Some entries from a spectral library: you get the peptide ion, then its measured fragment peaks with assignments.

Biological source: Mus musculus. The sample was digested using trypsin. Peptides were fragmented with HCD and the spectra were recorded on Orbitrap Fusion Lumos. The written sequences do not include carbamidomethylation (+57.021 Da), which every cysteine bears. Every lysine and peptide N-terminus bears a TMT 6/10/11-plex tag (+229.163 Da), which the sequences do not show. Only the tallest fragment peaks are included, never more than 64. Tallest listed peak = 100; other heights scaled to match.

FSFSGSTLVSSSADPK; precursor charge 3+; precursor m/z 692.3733
120.081 3 imm. F
136.076 2
153.066 3
157.061 1 internal SS-H2O
171.076 1
175.071 1 internal SS
178.202 4
187.107 1 internal VS
187.144 1
210.087 2
214.082 1
226.082 2
230.170 13 intact tag
237.168 2 y2++
244.092 2
274.103 2 internal SAD
297.119 1
340.684 3
349.689 1
369.195 3
376.276 12 y1
377.239 3 b1
404.207 1
412.711 2
440.734 1
454.229 5
463.235 5
464.271 6 b2
472.326 2
473.329 100 y2
496.774 1
497.275 1
520.279 1
583.345 2 a3
588.356 6 y3
611.339 9 b3
659.392 4 y4
680.360 2 b4-H2O
698.371 9 b4
737.382 2 b5-H2O
746.424 3 y5
755.392 12 b5
814.429 3 a6
824.414 10 b6-H2O
833.456 3 y6
842.424 12 b6
897.466 1
899.446 4
907.451 2
915.477 6 a7
920.488 5 y7
925.461 26 b7-H2O
943.472 27 b7
1012.529 1
1019.559 1 y8
1020.557 1 y8 isotope
1028.560 2 a8
1029.564 3
1038.546 4 b8-H2O
1039.548 4 b8-H2O isotope
1056.556 11 b8
1057.559 13 b8 isotope
1155.624 2 b9
1156.627 3
Conf.: 0.99

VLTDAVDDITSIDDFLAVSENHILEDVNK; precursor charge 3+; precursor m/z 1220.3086
120.081 11 imm. F
178.203 61
223.155 5 internal HI-CO
230.170 42 intact tag
251.150 4 internal HI
252.109 5 internal NH
301.243 14 a1
329.239 24 b1
344.145 5 internal DDI
365.193 5 internal NHI
365.221 5
376.275 19 y1
414.755 12
431.178 4 internal SIDD
440.189 6
442.323 16 b2
468.183 9 internal SENH
490.318 25 y2
529.782 5
532.224 8
543.370 8 b3
586.324 14
589.387 35 y3
598.844 5 y8++
627.843 14
636.848 16
658.397 49 b4
662.354 5
671.359 11
704.414 27 y4
727.901 7
729.434 47 b5
751.372 5
828.503 36 b6
833.456 32 y5
848.956 5 y13++
938.419 4
943.529 30 b7
946.540 82 y6
1037.491 5
1058.556 100 b8
1059.626 26 y7
1069.611 5
1171.640 48 b9
1188.612 8
1196.683 20 y8
1254.677 8 b10-H2O
1272.688 24 b10
1278.651 6
1306.634 6
1310.731 8 y9
1323.697 7
1341.708 20 b11-H2O
1359.720 13 b11
1439.771 8 y10
1454.791 6 b12-H2O
1508.794 6 y11-H2O
1510.776 5
1526.800 30 y11
1588.830 5
1625.866 7 y12
1696.905 12 y13
1702.858 17 b14
1849.924 5 b15
Conf.: 0.99

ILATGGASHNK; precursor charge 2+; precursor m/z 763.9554
173.150 4
175.119 3
176.160 3
178.201 33
178.207 4
188.159 3
229.166 4
230.170 100 intact tag
313.243 3
315.259 39 a1
342.270 5
343.238 3
343.254 58 b1
376.276 20 y1
412.348 3
428.343 5 a2
456.338 46 b2
473.292 4 y2-NH3
490.319 32 y2
499.381 5 a3
500.771 3 y8++
524.221 3
527.375 28 b3
582.262 3
627.377 19 y3
628.422 10 b4
667.434 3 b5-H2O
685.444 7 b5
686.896 4
696.398 3 y4-H2O
714.409 21 y4
741.944 3
742.465 13 b6
754.949 10 precursor-H2O++
785.446 8 y5
785.508 6 a7
813.502 15 b7
842.467 10 y6
872.539 6 a8
881.475 3 y7-H2O
882.522 6 b8-H2O
899.488 34 y7
900.533 18 b8
982.528 4 y8-H2O
1000.535 36 y8
1009.597 7 a9
1027.529 5
1030.536 3
1037.592 12 b9
1071.573 39 y9
1151.637 12 b10
1152.622 6
1166.648 3 y10-H2O
1169.646 11
1184.656 49 y10
1212.645 3
1297.740 15
1350.767 4
1351.758 6
1354.764 7
1368.777 31
1369.774 32
1371.785 23
1372.783 39
Conf.: 0.99